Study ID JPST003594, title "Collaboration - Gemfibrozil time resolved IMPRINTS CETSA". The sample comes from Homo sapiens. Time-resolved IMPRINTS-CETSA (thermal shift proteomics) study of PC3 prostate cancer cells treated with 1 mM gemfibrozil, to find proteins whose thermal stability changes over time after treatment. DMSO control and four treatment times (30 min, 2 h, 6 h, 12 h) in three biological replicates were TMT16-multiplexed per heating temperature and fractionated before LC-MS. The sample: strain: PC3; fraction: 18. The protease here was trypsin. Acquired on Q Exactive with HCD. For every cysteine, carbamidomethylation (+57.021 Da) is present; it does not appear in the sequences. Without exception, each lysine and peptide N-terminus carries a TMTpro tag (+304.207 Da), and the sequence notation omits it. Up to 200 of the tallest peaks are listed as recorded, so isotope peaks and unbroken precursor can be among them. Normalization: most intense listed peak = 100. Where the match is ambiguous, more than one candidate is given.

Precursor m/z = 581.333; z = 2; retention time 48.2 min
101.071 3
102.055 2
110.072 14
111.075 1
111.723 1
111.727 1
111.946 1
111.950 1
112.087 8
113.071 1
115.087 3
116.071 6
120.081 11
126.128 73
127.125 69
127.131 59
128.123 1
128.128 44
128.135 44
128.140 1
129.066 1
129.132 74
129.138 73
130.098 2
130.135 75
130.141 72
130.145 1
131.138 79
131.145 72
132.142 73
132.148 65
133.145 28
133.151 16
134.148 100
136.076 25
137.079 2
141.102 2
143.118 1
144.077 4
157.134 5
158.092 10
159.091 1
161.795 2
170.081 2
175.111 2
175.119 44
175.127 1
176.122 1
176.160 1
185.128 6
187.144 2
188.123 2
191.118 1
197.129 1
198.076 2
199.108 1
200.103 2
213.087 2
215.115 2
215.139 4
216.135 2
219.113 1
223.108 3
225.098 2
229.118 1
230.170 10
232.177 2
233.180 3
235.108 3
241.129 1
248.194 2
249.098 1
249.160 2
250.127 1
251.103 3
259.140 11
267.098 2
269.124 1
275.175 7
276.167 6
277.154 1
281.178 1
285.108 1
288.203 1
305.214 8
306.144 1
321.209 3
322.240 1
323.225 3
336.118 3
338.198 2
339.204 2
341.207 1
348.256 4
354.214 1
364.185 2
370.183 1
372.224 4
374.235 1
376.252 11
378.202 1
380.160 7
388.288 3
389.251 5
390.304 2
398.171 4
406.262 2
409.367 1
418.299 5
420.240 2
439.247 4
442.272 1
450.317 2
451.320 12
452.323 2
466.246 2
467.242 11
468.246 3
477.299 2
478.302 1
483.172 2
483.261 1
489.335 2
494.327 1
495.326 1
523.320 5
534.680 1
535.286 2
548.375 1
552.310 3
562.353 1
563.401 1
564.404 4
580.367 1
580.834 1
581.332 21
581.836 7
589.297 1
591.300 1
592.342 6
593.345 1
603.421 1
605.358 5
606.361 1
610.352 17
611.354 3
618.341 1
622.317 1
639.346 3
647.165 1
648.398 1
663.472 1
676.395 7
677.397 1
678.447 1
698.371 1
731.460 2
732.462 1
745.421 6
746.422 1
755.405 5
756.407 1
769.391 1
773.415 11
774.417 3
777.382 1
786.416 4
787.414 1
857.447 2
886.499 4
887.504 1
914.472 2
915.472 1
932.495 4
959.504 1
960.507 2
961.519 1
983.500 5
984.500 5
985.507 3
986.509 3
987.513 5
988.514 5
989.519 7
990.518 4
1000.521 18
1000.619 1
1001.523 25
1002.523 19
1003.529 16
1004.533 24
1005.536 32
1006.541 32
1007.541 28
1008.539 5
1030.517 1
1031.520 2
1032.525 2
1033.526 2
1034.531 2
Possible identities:
1. AFSYLTR, confident
PTMs: only the fixed ones
Share of listed intensity explained: 71%
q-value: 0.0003
Protein: EPM2A-interacting protein 1 (EPM2AIP1, Q7L775)
Observed mass: 1160.651 Da
Peaks accounted for: 134.148 = reporter | 131.138 = reporter | 130.135 = reporter | 129.132 = reporter | 129.138 = reporter | 132.142 = reporter | 126.128 = reporter | 130.141 = reporter | 131.145 = reporter | 127.125 = reporter | 132.148 = reporter | 127.131 = reporter | 128.135 = reporter | 175.119 = y1 | 128.128 = reporter | 133.145 = reporter | 136.076 = imm. Y | 581.332 = precursor(2+) | 610.352 = b3 | 133.151 = reporter | 120.081 = imm. F | 773.415 = b4 | 259.140 = y2-NH3 | 376.252 = b1 | 158.092 = y1-NH3 | 305.214 = tag ion | 112.087 = imm. R-NH3 | 581.836 = precursor(2+) iso1 | 380.160 = int(FSY-H2O) | 745.421 = a4 | 276.167 = y2 | 592.342 = b3-H2O | 523.320 = b2 | 755.405 = b4-H2O | 389.251 = y3 | 372.224 = y3-NH3 | 786.416 = y6 | 348.256 = a1 | 398.171 = int(FSY) | 886.499 = b5 | 639.346 = y5 | 611.354 = b3 iso1 | 552.310 = y4 | 774.417 = b4 iso1 | 535.286 = y4-NH3 | 364.185 = int(SYL) | 137.079 = imm. Y iso1 | 130.145 = reporter | 128.140 = reporter | 622.317 = y5-NH3 | 746.422 = a4 iso1 | 378.202 = int(YLT) | 495.326 = a2 | 787.414 = y6 iso1 | 128.123 = reporter | 176.122 = y1 iso1 | 756.407 = b4-H2O iso1 | 593.345 = b3-H2O iso1 | 769.391 = y6-NH3 | 887.504 = b5 iso1